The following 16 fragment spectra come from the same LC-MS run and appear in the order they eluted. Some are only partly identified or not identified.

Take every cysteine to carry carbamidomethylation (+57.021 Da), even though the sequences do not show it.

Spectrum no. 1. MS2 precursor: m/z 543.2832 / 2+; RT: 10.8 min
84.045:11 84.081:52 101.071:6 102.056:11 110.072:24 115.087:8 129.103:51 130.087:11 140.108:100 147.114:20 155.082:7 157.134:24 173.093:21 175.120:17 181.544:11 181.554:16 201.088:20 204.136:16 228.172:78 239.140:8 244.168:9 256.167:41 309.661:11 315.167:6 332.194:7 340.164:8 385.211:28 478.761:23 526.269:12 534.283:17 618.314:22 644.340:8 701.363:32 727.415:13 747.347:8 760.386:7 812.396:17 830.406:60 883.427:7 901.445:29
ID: K(prop)AEGTPNQGK
Posterior probability: 0.85
Other candidates: none of these, probability 0.15
Interpreted peaks:
84.045 11 imm. E-18
84.081 52 imm. K-17
101.071 6 imm. Q
102.056 11 imm. E
110.072 24 n/a
115.087 8 n/a
129.103 51 y1-18
130.087 11 y1-17
140.108 100 n/a
147.114 20 y1
155.082 7 n/a
157.134 24 a1
173.093 21 int(AE-28)
175.120 17 n/a
181.544 11 n/a
181.554 16 n/a
201.088 20 int(AE)
204.136 16 y2
228.172 78 a2
239.140 8 b2-17
244.168 9 n/a
256.167 41 b2
309.661 11 n/a
315.167 6 y3-17
332.194 7 y3
340.164 8 int(PNQ)
385.211 28 b3
478.761 23 n/a
526.269 12 y5-17
534.283 17 precursor-18^2
618.314 22 n/a
644.340 8 y6
701.363 32 y7
727.415 13 n/a
747.347 8 n/a
760.386 7 n/a
812.396 17 y8-18
830.406 60 y8
883.427 7 y9-18
901.445 29 y9

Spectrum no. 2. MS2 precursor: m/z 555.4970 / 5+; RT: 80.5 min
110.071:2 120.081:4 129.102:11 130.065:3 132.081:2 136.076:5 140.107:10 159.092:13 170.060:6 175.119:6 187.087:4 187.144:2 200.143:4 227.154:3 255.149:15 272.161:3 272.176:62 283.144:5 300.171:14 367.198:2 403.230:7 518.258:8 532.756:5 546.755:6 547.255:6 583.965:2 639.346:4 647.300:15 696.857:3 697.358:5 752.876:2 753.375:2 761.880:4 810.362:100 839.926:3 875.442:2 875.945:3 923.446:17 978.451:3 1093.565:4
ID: VKAEGPGLSK(prop)AGVEN(deam)GKPTHFTVYTK as its M+1 isotope
Posterior probability: 0.40
Other candidates: none of these, probability 0.60
Interpreted peaks:
110.071 2 imm. H
120.081 4 imm. F
129.102 11 y1-18
130.065 3 n/a
132.081 2 n/a
136.076 5 imm. Y
140.107 10 n/a
159.092 13 n/a
170.060 6 n/a
175.119 6 n/a
187.087 4 n/a
187.144 2 n/a
200.143 4 n/a
227.154 3 n/a
255.149 15 n/a
272.161 3 n/a
272.176 62 n/a
283.144 5 n/a
300.171 14 n/a
367.198 2 n/a
403.230 7 n/a
518.258 8 n/a
532.756 5 n/a
546.755 6 n/a
547.255 6 n/a
583.965 2 y16^3
639.346 4 b7
647.300 15 n/a
696.857 3 n/a
697.358 5 y12^2
752.876 2 y13-18^2
753.375 2 y13-18^2 13C
761.880 4 y13^2
810.362 100 n/a
839.926 3 y15^2
875.442 2 y16^2
875.945 3 y16^2 13C
923.446 17 n/a
978.451 3 n/a
1093.565 4 y9

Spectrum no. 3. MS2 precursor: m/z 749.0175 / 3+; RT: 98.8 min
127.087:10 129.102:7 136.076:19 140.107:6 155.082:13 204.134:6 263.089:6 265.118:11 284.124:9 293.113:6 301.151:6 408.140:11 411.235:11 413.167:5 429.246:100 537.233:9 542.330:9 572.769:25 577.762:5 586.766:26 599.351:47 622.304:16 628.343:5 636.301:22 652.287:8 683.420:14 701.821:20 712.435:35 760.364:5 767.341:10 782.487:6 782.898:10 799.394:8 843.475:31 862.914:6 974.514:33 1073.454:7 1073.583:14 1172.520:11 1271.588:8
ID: YEDICPSTHNMDVPNIK(prop)R
Posterior probability: 0.35
Other candidates: none of these, probability 0.65
Interpreted peaks:
127.087 10 n/a
129.102 7 n/a
136.076 19 imm. Y
140.107 6 n/a
155.082 13 n/a
204.134 6 n/a
263.089 6 n/a
265.118 11 a2
284.124 9 n/a
293.113 6 b2
301.151 6 n/a
408.140 11 b3
411.235 11 n/a
413.167 5 n/a
429.246 100 n/a
537.233 9 n/a
542.330 9 n/a
572.769 25 n/a
577.762 5 n/a
586.766 26 n/a
599.351 47 n/a
622.304 16 n/a
628.343 5 n/a
636.301 22 n/a
652.287 8 n/a
683.420 14 y5
701.821 20 n/a
712.435 35 n/a
760.364 5 n/a
767.341 10 n/a
782.487 6 y6
782.898 10 y13^2
799.394 8 n/a
843.475 31 n/a
862.914 6 y14^2
974.514 33 n/a
1073.454 7 n/a
1073.583 14 n/a
1172.520 11 n/a
1271.588 8 n/a

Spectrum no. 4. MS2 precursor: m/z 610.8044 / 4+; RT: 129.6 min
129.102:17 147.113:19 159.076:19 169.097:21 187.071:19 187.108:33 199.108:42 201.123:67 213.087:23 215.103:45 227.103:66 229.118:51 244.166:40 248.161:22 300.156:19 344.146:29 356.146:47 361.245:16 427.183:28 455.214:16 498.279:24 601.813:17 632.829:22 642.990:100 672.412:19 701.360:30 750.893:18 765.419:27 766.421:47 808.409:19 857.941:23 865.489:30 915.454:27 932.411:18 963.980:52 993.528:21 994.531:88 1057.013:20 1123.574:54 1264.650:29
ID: VDIDAPDVDVHGPDWHLK(prop)MPK
Posterior probability: 0.80
Other candidates: none of these, probability 0.20
Interpreted peaks:
129.102 17 y1-18
147.113 19 y1
159.076 19 n/a
169.097 21 n/a
187.071 19 n/a
187.108 33 a2
199.108 42 n/a
201.123 67 n/a
213.087 23 n/a
215.103 45 b2
227.103 66 n/a
229.118 51 n/a
244.166 40 y2
248.161 22 n/a
300.156 19 int(IDA)
344.146 29 int(DID)
356.146 47 n/a
361.245 16 n/a
427.183 28 int(PDVD)
455.214 16 n/a
498.279 24 y7^2
601.813 17 n/a
632.829 22 y10^2
642.990 100 y16^3
672.412 19 y5
701.360 30 y11^2
750.893 18 y12^2
765.419 27 n/a
766.421 47 n/a
808.409 19 y13^2
857.941 23 y14^2
865.489 30 n/a
915.454 27 y15^2
932.411 18 n/a
963.980 52 y16^2
993.528 21 n/a
994.531 88 n/a
1057.013 20 y18^2
1123.574 54 n/a
1264.650 29 y10

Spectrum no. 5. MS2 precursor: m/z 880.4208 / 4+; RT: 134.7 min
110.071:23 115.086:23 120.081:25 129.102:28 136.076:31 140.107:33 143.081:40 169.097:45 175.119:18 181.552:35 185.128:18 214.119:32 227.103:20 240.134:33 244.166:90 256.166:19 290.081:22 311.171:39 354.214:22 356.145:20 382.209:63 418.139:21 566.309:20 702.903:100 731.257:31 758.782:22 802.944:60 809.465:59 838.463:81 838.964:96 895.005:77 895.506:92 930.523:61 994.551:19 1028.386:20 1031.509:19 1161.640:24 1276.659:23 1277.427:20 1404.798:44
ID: AAAPAPEEEMDECEQALAAEPKAK(prop)DPFAHLPK as its M+1 isotope
Posterior probability: 0.20
Other candidates: AAAPAPEEEMDECEQALAAEPK(prop)AKDPFAHLPK as its M+1 isotope, probability 0.20; none of these, probability 0.60
These differ only in where the modification sits.
Interpreted peaks under the best match:
110.071 23 imm. H
115.086 23 a2
120.081 25 imm. F
129.102 28 y1-18
136.076 31 n/a
140.107 33 n/a
143.081 40 b2
169.097 45 int(AP)
175.119 18 n/a
181.552 35 n/a
185.128 18 int(AL)
214.119 32 b3
227.103 20 int(PE)
240.134 33 int(AAP)
244.166 90 y2
256.166 19 int(AK(prop))
290.081 22 int(EC)
311.171 39 b4
354.214 22 a5
356.145 20 int(PEE)
382.209 63 b5
418.139 21 int(CEQ)
566.309 20 int(PFAHL)
702.903 100 y12^2
731.257 31 int(PEEEMD)
758.782 22 n/a
802.944 60 y14^2
809.465 59 y7
838.463 81 y15^2
838.964 96 y15^2 13C
895.005 77 y16^2
895.506 92 y16^2 13C
930.523 61 y17^2
994.551 19 y18^2
1028.386 20 n/a
1031.509 19 n/a
1161.640 24 y10-18
1276.659 23 n/a
1277.427 20 n/a
1404.798 44 y12

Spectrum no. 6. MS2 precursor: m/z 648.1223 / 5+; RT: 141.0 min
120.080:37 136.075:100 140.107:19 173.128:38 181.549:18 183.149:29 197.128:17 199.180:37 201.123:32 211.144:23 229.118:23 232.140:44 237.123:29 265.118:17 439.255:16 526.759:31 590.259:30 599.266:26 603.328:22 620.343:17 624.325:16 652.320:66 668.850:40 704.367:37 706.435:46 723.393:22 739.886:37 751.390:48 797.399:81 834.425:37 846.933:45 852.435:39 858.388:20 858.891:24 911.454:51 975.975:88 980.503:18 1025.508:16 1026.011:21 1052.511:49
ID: SRGFGFVTYATVEEVDAAMNARPHK(prop)VDGR
Posterior probability: 0.40
Other candidates: none of these, probability 0.60
Interpreted peaks:
120.080 37 imm. F
136.075 100 imm. Y
140.107 19 n/a
173.128 38 int(VT-28)
181.549 18 n/a
183.149 29 n/a
197.128 17 n/a
199.180 37 n/a
201.123 32 int(VT)
211.144 23 n/a
229.118 23 int(VE)
232.140 44 y2
237.123 29 int(TY-28)
265.118 17 int(TY)
439.255 16 n/a
526.759 31 n/a
590.259 30 n/a
599.266 26 n/a
603.328 22 y10^2
620.343 17 n/a
624.325 16 a6
652.320 66 b6
668.850 40 y11^2
704.367 37 y12^2
706.435 46 n/a
723.393 22 a7
739.886 37 y13^2
751.390 48 b7
797.399 81 y14^2
834.425 37 b8-18
846.933 45 y15^2
852.435 39 b8
858.388 20 n/a
858.891 24 n/a
911.454 51 y16^2
975.975 88 y17^2
980.503 18 n/a
1025.508 16 y18^2
1026.011 21 y18^2 13C
1052.511 49 n/a

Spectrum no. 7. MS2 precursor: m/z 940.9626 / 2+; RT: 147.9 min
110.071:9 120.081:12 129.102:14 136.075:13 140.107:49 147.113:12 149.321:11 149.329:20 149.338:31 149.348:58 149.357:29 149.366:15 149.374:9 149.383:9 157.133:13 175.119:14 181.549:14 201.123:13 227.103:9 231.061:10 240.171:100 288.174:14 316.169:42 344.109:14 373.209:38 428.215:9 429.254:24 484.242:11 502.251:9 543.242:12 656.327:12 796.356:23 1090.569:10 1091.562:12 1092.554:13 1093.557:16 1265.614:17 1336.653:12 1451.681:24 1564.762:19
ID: K(prop)MIDAGDALIYMEPEK as its M+1 isotope
Posterior probability: 0.75
Other candidates: none of these, probability 0.25
Interpreted peaks:
110.071 9 n/a
120.081 12 n/a
129.102 14 y1-18
136.075 13 imm. Y
140.107 49 n/a
147.113 12 y1
149.321 11 n/a
149.329 20 n/a
149.338 31 n/a
149.348 58 n/a
149.357 29 n/a
149.366 15 n/a
149.374 9 n/a
149.383 9 n/a
157.133 13 a1
175.119 14 n/a
181.549 14 n/a
201.123 13 n/a
227.103 9 n/a
231.061 10 n/a
240.171 100 n/a
288.174 14 a2
316.169 42 b2
344.109 14 n/a
373.209 38 y3
428.215 9 n/a
429.254 24 b3
484.242 11 y4-18
502.251 9 y4
543.242 12 n/a
656.327 12 n/a
796.356 23 y6
1090.569 10 n/a
1091.562 12 n/a
1092.554 13 n/a
1093.557 16 y9
1265.614 17 y11
1336.653 12 y12
1451.681 24 y13
1564.762 19 y14

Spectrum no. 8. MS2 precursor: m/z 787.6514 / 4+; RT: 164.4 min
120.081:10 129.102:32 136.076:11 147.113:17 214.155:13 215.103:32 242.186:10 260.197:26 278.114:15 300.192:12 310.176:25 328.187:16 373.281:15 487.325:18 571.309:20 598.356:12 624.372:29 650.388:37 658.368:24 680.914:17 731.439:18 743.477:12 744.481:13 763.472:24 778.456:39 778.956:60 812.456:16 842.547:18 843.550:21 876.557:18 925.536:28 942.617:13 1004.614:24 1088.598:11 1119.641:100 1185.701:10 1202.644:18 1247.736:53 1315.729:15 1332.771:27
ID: YGK(prop)DATNVGDEGGFAPNILENKEGLELLK
Posterior probability: 0.20
Other candidates: YGKDATNVGDEGGFAPNILENK(prop)EGLELLK, probability 0.15; none of these, probability 0.65
These differ only in where the modification sits.
Interpreted peaks under the best match:
120.081 10 imm. F
129.102 32 y1-18
136.076 11 imm. Y
147.113 17 y1
214.155 13 n/a
215.103 32 n/a
242.186 10 y2-18
260.197 26 y2
278.114 15 n/a
300.192 12 n/a
310.176 25 n/a
328.187 16 n/a
373.281 15 y3
487.325 18 n/a
571.309 20 n/a
598.356 12 n/a
624.372 29 n/a
650.388 37 n/a
658.368 24 n/a
680.914 17 n/a
731.439 18 n/a
743.477 12 n/a
744.481 13 n/a
763.472 24 n/a
778.456 39 n/a
778.956 60 n/a
812.456 16 n/a
842.547 18 n/a
843.550 21 n/a
876.557 18 n/a
925.536 28 n/a
942.617 13 n/a
1004.614 24 n/a
1088.598 11 n/a
1119.641 100 n/a
1185.701 10 n/a
1202.644 18 n/a
1247.736 53 n/a
1315.729 15 n/a
1332.771 27 n/a

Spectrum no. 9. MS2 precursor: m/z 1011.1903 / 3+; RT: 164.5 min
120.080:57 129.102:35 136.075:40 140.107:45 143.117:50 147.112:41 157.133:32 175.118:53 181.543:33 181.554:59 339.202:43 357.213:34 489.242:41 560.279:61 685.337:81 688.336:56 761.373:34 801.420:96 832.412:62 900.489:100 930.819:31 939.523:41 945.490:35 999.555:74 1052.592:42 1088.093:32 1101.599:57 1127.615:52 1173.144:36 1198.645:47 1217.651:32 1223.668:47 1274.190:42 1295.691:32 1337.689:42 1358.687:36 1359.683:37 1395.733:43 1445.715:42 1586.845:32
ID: ATK(prop)VGKDELFALEQSCAQVVLQAANER
Posterior probability: 0.40
Other candidates: none of these, probability 0.60
Interpreted peaks:
120.080 57 imm. F
129.102 35 n/a
136.075 40 n/a
140.107 45 n/a
143.117 50 n/a
147.112 41 n/a
157.133 32 n/a
175.118 53 y1
181.543 33 n/a
181.554 59 n/a
339.202 43 b3-18
357.213 34 b3
489.242 41 y4
560.279 61 y5
685.337 81 n/a
688.336 56 y6
761.373 34 n/a
801.420 96 y7
832.412 62 n/a
900.489 100 y8
930.819 31 n/a
939.523 41 n/a
945.490 35 n/a
999.555 74 y9
1052.592 42 n/a
1088.093 32 n/a
1101.599 57 n/a
1127.615 52 y10
1173.144 36 n/a
1198.645 47 y11
1217.651 32 n/a
1223.668 47 n/a
1274.190 42 n/a
1295.691 32 n/a
1337.689 42 n/a
1358.687 36 y12
1359.683 37 y12 13C
1395.733 43 n/a
1445.715 42 y13
1586.845 32 b14

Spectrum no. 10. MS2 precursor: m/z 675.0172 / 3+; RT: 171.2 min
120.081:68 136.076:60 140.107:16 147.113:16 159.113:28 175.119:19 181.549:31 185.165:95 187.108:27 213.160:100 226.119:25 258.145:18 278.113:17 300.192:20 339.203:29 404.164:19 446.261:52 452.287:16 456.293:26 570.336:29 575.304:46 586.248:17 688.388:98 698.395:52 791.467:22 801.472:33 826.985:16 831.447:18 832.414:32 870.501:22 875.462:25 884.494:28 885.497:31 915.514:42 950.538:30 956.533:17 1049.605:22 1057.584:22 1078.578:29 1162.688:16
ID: VLFPGN(deam)STQYNILEGLEK
Posterior probability: 0.85
Other candidates: VLFPGNSTQ(deam)YNILEGLEK, probability 0.10
These differ only in where the modification sits.
Interpreted peaks under the best match:
120.081 68 imm. F
136.076 60 imm. Y
140.107 16 n/a
147.113 16 y1
159.113 28 n/a
175.119 19 n/a
181.549 31 n/a
185.165 95 a2
187.108 27 n/a
213.160 100 b2
226.119 25 n/a
258.145 18 y2-18
278.113 17 int(YN)
300.192 20 n/a
339.203 29 n/a
404.164 19 n/a
446.261 52 y4
452.287 16 n/a
456.293 26 n/a
570.336 29 n/a
575.304 46 y5
586.248 17 int(PGN(deam)STQ)
688.388 98 y6
698.395 52 n/a
791.467 22 n/a
801.472 33 y7
826.985 16 n/a
831.447 18 n/a
832.414 32 y15^2
870.501 22 n/a
875.462 25 n/a
884.494 28 n/a
885.497 31 n/a
915.514 42 y8
950.538 30 n/a
956.533 17 n/a
1049.605 22 n/a
1057.584 22 n/a
1078.578 29 y9
1162.688 16 n/a

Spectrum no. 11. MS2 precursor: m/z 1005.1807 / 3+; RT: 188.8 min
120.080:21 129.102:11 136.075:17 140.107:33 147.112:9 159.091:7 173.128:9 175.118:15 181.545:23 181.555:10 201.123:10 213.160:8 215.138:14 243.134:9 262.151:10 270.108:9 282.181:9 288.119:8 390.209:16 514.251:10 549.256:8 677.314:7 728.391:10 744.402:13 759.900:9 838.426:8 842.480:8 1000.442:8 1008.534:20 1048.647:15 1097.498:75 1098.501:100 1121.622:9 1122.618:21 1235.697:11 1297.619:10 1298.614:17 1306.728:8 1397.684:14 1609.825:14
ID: EIAEAYLGK(prop)TVTNAVVTVPAYFNDSQR as its M+1 isotope
Posterior probability: 0.35
Other candidates: none of these, probability 0.65
Interpreted peaks:
120.080 21 imm. F
129.102 11 n/a
136.075 17 imm. Y
140.107 33 n/a
147.112 9 n/a
159.091 7 n/a
173.128 9 n/a
175.118 15 y1
181.545 23 n/a
181.555 10 n/a
201.123 10 n/a
213.160 8 n/a
215.138 14 a2
243.134 9 b2
262.151 10 n/a
270.108 9 n/a
282.181 9 n/a
288.119 8 n/a
390.209 16 y3
514.251 10 b5
549.256 8 y9^2
677.314 7 b6
728.391 10 n/a
744.402 13 n/a
759.900 9 n/a
838.426 8 n/a
842.480 8 n/a
1000.442 8 y8
1008.534 20 n/a
1048.647 15 n/a
1097.498 75 y9
1098.501 100 y9 13C
1121.622 9 n/a
1122.618 21 n/a
1235.697 11 n/a
1297.619 10 y11
1298.614 17 y11 13C
1306.728 8 n/a
1397.684 14 n/a
1609.825 14 n/a

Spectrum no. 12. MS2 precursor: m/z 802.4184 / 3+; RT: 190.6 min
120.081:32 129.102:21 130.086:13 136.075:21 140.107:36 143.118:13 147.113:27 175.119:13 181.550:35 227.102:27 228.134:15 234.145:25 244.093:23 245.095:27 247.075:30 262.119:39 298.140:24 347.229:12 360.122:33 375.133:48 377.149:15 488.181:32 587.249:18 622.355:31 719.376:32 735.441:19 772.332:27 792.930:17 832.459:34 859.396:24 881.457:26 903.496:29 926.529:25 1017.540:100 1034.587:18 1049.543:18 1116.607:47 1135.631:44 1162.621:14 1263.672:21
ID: FNISN(deam)GGPAPEAITDK(prop)IFQISK as its M+1 isotope
Posterior probability: 0.40
Other candidates: none of these, probability 0.60
Interpreted peaks:
120.081 32 imm. F
129.102 21 y1-18
130.086 13 y1-17
136.075 21 n/a
140.107 36 n/a
143.118 13 n/a
147.113 27 y1
175.119 13 n/a
181.550 35 n/a
227.102 27 n/a
228.134 15 n/a
234.145 25 y2
244.093 23 n/a
245.095 27 b2-17
247.075 30 n/a
262.119 39 b2
298.140 24 int(APE)
347.229 12 y3
360.122 33 n/a
375.133 48 n/a
377.149 15 n/a
488.181 32 n/a
587.249 18 n/a
622.355 31 y5
719.376 32 n/a
735.441 19 y6
772.332 27 n/a
792.930 17 n/a
832.459 34 n/a
859.396 24 b9
881.457 26 n/a
903.496 29 n/a
926.529 25 n/a
1017.540 100 n/a
1034.587 18 y8
1049.543 18 n/a
1116.607 47 n/a
1135.631 44 y9
1162.621 14 n/a
1263.672 21 n/a

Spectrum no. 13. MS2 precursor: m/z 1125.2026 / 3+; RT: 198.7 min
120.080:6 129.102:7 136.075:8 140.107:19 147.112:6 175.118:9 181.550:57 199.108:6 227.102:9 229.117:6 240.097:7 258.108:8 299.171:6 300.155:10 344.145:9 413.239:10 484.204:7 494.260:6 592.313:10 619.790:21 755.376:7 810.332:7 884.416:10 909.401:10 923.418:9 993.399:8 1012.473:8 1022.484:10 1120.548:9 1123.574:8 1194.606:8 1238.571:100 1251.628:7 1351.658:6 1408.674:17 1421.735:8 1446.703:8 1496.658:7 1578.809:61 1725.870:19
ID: VSDYEMK(prop)LMDLDVEQLGIPEQEYSCVVK
Posterior probability: 0.40
Other candidates: none of these, probability 0.60
Interpreted peaks:
120.080 6 n/a
129.102 7 y1-18
136.075 8 imm. Y
140.107 19 n/a
147.112 6 y1
175.118 9 n/a
181.550 57 n/a
199.108 6 int(PE-28)
227.102 9 int(PE)
229.117 6 int(DL)
240.097 7 int(EQ-18)
258.108 8 int(EQ)
299.171 6 int(QLG)
300.155 10 n/a
344.145 9 int(DLD)
413.239 10 n/a
484.204 7 int(PEQE)
494.260 6 n/a
592.313 10 y5
619.790 21 y10^2
755.376 7 y6
810.332 7 n/a
884.416 10 y7
909.401 10 b7
923.418 9 n/a
993.399 8 n/a
1012.473 8 y8
1022.484 10 b8
1120.548 9 n/a
1123.574 8 n/a
1194.606 8 n/a
1238.571 100 y10
1251.628 7 n/a
1351.658 6 y11
1408.674 17 y12
1421.735 8 n/a
1446.703 8 n/a
1496.658 7 b12
1578.809 61 n/a
1725.870 19 n/a

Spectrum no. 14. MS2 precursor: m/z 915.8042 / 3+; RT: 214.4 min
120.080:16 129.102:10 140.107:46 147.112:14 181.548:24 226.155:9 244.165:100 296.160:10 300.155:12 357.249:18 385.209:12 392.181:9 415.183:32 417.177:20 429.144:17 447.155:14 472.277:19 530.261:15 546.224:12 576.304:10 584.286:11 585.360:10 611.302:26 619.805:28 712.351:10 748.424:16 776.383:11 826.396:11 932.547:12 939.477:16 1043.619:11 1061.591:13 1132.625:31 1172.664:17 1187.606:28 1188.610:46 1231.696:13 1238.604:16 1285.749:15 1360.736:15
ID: (prop)-KDDPVTNLNNAFEVAEK(prop)YLDIPK
Posterior probability: 0.50
Other candidates: K(prop)DDPVTNLNNAFEVAEK(prop)YLDIPK, probability 0.40; none of these, probability 0.10
These differ only in where the modification sits.
Interpreted peaks under the best match:
120.080 16 imm. F
129.102 10 y1-18
140.107 46 n/a
147.112 14 y1
181.548 24 n/a
226.155 9 y2-18
244.165 100 y2
296.160 10 n/a
300.155 12 b2
357.249 18 y3
385.209 12 int(AEK(prop))
392.181 9 int(YLD)
415.183 32 b3
417.177 20 n/a
429.144 17 n/a
447.155 14 n/a
472.277 19 y4
530.261 15 n/a
546.224 12 n/a
576.304 10 int(K(prop)YLD)
584.286 11 b10^2
585.360 10 y5
611.302 26 b5
619.805 28 b11^2
712.351 10 b6
748.424 16 y6
776.383 11 n/a
826.396 11 b7
932.547 12 y7
939.477 16 b8
1043.619 11 n/a
1061.591 13 y8
1132.625 31 y9
1172.664 17 n/a
1187.606 28 n/a
1188.610 46 n/a
1231.696 13 y10
1238.604 16 b11
1285.749 15 n/a
1360.736 15 y11

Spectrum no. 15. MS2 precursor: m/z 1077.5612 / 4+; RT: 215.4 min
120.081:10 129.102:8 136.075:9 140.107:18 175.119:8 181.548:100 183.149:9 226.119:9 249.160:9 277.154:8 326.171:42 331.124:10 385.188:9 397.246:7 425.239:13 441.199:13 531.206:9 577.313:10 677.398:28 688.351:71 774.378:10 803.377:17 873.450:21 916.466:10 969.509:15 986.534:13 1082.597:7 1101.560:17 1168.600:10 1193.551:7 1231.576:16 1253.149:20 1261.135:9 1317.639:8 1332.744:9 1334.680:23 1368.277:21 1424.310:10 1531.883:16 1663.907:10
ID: MSK(prop)SLGNVIDPLDVIYGISLQGLHNQLLNSNLDPSEVEK as its M+1 isotope
Posterior probability: 0.40
Other candidates: none of these, probability 0.60
Interpreted peaks:
120.081 10 n/a
129.102 8 y1-18
136.075 9 imm. Y
140.107 18 n/a
175.119 8 n/a
181.548 100 n/a
183.149 9 n/a
226.119 9 n/a
249.160 9 n/a
277.154 8 n/a
326.171 42 int(IDP)
331.124 10 n/a
385.188 9 b3-18
397.246 7 n/a
425.239 13 int(VIDP)
441.199 13 int(DPLD)
531.206 9 n/a
577.313 10 n/a
677.398 28 n/a
688.351 71 y6
774.378 10 b7
803.377 17 y7
873.450 21 b8
916.466 10 y8
969.509 15 b9-17
986.534 13 b9
1082.597 7 n/a
1101.560 17 b10
1168.600 10 n/a
1193.551 7 n/a
1231.576 16 y11
1253.149 20 y23^2
1261.135 9 n/a
1317.639 8 n/a
1332.744 9 n/a
1334.680 23 y24^2
1368.277 21 n/a
1424.310 10 n/a
1531.883 16 n/a
1663.907 10 n/a

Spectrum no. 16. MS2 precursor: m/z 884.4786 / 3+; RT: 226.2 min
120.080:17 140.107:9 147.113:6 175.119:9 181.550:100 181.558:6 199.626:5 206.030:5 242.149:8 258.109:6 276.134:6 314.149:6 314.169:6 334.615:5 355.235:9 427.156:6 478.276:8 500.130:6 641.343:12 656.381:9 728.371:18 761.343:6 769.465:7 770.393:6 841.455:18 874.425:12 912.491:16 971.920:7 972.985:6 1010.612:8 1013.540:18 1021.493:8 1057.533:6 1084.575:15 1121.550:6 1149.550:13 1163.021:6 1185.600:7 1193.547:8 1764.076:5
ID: MAGLK(prop)VLQLINDNTATALSYGVFR
Posterior probability: 0.40
Other candidates: none of these, probability 0.60
Interpreted peaks:
120.080 17 imm. F
140.107 9 n/a
147.113 6 n/a
175.119 9 y1
181.550 100 n/a
181.558 6 n/a
199.626 5 n/a
206.030 5 n/a
242.149 8 int(AGL)
258.109 6 n/a
276.134 6 n/a
314.149 6 n/a
314.169 6 n/a
334.615 5 n/a
355.235 9 int(GLK(prop))
427.156 6 n/a
478.276 8 y4
500.130 6 n/a
641.343 12 y5
656.381 9 b6
728.371 18 y6
761.343 6 n/a
769.465 7 b7
770.393 6 n/a
841.455 18 y7
874.425 12 n/a
912.491 16 y8
971.920 7 n/a
972.985 6 n/a
1010.612 8 b9
1013.540 18 y9
1021.493 8 n/a
1057.533 6 n/a
1084.575 15 y10
1121.550 6 n/a
1149.550 13 n/a
1163.021 6 n/a
1185.600 7 n/a
1193.547 8 n/a
1764.076 5 n/a

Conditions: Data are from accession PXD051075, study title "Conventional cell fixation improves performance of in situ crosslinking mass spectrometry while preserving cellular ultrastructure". Organisms in this study: Escherichia coli and Homo sapiens. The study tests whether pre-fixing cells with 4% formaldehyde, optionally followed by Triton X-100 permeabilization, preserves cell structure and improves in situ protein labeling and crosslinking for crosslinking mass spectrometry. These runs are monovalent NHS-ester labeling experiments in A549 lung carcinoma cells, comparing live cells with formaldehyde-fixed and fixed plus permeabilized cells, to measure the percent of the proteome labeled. Conditions of this sample: strain: A549; material: cells; treatment: no fixation; dose: 1 mM labeling reagent; time: 30 min labeling; medium: Ham's F-12K with 10% FBS. Proteolysis was carried out with trypsin. Data were collected with HCD fragmentation on Orbitrap Eclipse.